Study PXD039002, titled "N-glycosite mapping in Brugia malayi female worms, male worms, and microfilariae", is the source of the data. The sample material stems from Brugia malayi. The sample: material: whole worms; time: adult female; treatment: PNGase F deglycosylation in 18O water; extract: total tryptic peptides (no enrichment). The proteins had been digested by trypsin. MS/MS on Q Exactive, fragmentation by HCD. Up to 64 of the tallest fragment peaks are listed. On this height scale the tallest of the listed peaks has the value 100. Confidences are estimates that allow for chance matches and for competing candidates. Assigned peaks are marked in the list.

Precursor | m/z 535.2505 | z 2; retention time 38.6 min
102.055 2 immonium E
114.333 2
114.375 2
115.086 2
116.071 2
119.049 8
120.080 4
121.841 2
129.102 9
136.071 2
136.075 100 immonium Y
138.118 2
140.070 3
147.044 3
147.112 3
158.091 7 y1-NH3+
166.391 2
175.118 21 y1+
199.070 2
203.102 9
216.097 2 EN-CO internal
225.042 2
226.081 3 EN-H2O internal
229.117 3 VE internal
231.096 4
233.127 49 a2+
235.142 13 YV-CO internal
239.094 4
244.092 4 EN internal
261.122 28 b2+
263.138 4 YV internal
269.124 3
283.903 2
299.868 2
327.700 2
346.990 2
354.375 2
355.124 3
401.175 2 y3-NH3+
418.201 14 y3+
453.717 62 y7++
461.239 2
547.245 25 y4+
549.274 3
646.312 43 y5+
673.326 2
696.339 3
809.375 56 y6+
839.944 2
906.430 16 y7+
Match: YPYVENER - very strong
Modifications: none
Theoretical neutral mass: 1068.4876 Da
Precursor mass error: -1.1 ppm
Intensity explained: 83%
Bond coverage: 6 of 7
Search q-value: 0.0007
From protein: Fatty acid synthase (Bm2014, A0A4E9F532)